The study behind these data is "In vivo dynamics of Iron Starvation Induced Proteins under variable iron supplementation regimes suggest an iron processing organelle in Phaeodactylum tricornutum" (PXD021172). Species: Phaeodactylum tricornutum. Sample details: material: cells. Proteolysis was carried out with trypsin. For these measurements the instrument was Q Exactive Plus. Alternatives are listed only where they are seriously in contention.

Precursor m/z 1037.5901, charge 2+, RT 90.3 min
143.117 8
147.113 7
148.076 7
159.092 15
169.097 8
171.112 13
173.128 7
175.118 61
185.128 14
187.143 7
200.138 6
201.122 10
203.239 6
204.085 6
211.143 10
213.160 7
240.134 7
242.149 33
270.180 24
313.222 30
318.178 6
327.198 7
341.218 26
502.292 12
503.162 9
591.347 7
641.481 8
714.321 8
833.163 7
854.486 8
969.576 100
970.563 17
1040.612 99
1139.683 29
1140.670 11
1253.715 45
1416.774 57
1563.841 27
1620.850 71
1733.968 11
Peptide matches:
1) ALGVLGFYNVAPALSVVLDR, 99%
Mods: none
Elemental formula: C97H156N24O26
Mass error: +1.6 ppm
Intensity explained: 83%
Backbone bonds with an ion: 12 of 19
Protein: Potassium channel domain-containing protein (PHATRDRAFT_46302, B7G0S1)
Protein's organism: Phaeodactylum tricornutum
Order taken from the database: A1-L2, P12-V16, V17-D19
Fragment ions: [(969.576, "y9+"), (1040.612, "y10+"), (1620.850, "y15+"), (175.118, "y1+"), (1416.774, "y13+"), (1253.715, "y12+"), (242.149, "b3+"), (313.222, "a4+"), (1139.683, "y11+"), (1563.841, "y14+"), (341.218, "b4+"), (270.180, "int LGV"), (185.128, "b2+"), (171.112, "int LG"), (502.292, "y4+"), (1733.968, "y16+"), (201.122, "int LS"), (169.097, "int AP"), (143.117, "int LG-CO"), (213.160, "int VL"), (240.134, "int APA"), (173.128, "int LS-CO"), (318.178, "int LGF")]